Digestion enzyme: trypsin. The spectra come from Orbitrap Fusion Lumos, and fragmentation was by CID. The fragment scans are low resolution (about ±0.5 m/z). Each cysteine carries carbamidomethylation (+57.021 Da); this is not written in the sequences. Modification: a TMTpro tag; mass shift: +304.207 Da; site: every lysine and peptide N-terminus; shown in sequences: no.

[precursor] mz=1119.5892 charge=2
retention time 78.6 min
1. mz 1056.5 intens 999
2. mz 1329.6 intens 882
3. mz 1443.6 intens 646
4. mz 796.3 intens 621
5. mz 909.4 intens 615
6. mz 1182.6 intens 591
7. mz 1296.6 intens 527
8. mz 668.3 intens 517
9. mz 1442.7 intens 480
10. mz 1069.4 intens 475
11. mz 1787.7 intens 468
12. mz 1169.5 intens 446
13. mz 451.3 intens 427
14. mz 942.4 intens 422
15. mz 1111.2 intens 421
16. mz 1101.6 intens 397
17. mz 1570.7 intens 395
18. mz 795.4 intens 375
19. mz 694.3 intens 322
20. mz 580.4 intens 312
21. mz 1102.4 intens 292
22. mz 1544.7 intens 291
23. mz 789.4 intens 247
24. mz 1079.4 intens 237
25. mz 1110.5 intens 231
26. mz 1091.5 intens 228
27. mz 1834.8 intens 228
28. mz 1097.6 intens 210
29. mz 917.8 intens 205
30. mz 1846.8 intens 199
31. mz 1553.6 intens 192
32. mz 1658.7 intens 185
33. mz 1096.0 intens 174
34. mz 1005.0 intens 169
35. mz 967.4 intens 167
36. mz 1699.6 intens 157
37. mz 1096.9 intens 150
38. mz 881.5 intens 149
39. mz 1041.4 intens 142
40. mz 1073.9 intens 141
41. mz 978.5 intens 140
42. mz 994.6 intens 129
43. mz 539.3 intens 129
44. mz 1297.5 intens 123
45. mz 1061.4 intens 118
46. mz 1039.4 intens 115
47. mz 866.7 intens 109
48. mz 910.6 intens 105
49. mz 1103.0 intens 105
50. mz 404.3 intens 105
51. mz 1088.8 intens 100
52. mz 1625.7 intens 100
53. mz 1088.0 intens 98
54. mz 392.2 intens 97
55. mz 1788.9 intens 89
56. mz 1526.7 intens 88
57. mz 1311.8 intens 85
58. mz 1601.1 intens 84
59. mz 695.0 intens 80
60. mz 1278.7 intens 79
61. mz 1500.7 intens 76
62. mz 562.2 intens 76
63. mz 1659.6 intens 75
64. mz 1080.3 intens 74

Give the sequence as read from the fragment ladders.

Charge 2+ and m/z 1119.5892 put the neutral mass of the precursor at 2237.164 Da.

y series, read from the C-terminus, beginning at water plus a proton (19.018):
y1 451.3: +432.3 = K(+304.21)
y2 580.4: +129.1 = E
y3 694.3: +113.9 = N
y4 795.4: +101.1 = T
y5 942.4: +147.0 = F
y6 1056.5: +114.1 = N
y7 1169.5: +113.0 = L/I
y8 1329.6: +160.1 = C(+57.02)
y9 1442.7: +113.1 = L/I
y10 1570.7: +128.0 = Q
y11 1699.6: +128.9 = E
y12 1846.8: +147.2 = F
Last y ion to MH+: 391.4 = S with the terminal +304.21

b series, N-terminal end first, starting from the mass of a proton (1.007):
b1 392.2: +391.2 = S with the terminal +304.21
b2 539.3: +147.1 = F
b3 668.3: +129.0 = E
b4 796.3: +128.0 = Q
b5 909.4: +113.1 = L/I
b6 1069.4: +160.0 = C(+57.02)
b7 1182.6: +113.2 = L/I
b8 1296.6: +114.0 = N
b9 1443.6: +147.0 = F
b10 1544.7: +101.1 = T
b11 1658.7: +114.0 = N
b12 1787.7: +129.0 = E
Mass difference, last b ion to MH+ minus H2O: 432.5 = K(+304.21)

The matched peptide is SFEQLCINFTNEK, calculated mass 2237.165 Da. These steps cannot tell L from I.

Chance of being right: 99%
What each peak is: b1 392.2; y1 451.3; b2 539.3; y2-H2O 562.2; y2 580.4; b3 668.3; y3 694.3; y4 795.4; b4 796.3; a5 881.5; b5 909.4; b5 isotope 910.6; y5 942.4; y6-NH3 1039.4; a6 1041.4; y6 1056.5; b6 1069.4; p-H2O++ 1110.5; y7 1169.5; b7 1182.6; b8-H2O 1278.7; b8 1296.6; b8 isotope 1297.5; y8 1329.6; y9 1442.7; b9 1443.6; b10-H2O 1526.7; b10 1544.7; y10-NH3 1553.6; y10 1570.7; b11 1658.7; b11 isotope 1659.6; y11 1699.6; b12 1787.7; y12 1846.8